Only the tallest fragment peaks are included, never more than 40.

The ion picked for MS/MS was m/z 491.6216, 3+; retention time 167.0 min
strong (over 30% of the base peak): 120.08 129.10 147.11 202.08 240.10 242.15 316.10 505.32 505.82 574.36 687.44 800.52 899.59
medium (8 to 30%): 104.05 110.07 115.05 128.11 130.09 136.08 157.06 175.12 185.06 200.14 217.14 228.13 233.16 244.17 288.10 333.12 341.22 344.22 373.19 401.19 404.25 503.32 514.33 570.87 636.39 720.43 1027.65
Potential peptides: {"SNMLQVLIAVKEK": 0.99}
Molecular formula: C65H117N17O19S | Theoretical neutral mass: 1471.8432 Da | Intensity explained: 73% | Bonds covered: 10 of 12 | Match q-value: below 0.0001 | Observed mass: 1471.843 Da
Matched peaks:
y1	147.11
y3	404.25
y4	503.32
y5	574.36
y6	687.44
y6++	344.22
y7	800.52
y8	899.59
y9	1027.65
y9++	514.33
y10++	570.87
y11++	636.39
b2	202.08
b3	333.12
y1-H2O	129.10
y1-NH3	130.09
y9-H2O++	505.32
y9-NH3++	505.82
b2-NH3	185.06
b3-NH3	316.10
int(QV-CO)	200.14
int(QV)	228.13
int(LQ)	242.15
int(LQV)	341.22
int(MLQ)	373.19
M immonium	104.05

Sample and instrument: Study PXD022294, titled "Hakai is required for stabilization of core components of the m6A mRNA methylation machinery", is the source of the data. Taxonomy: Drosophila melanogaster. Conditions of this sample: strain: S2R+; material: cells; genotype: control knockdown (lacZ dsRNA). Proteolysis was carried out with trypsin. Data were collected with HCD fragmentation on Q Exactive Plus.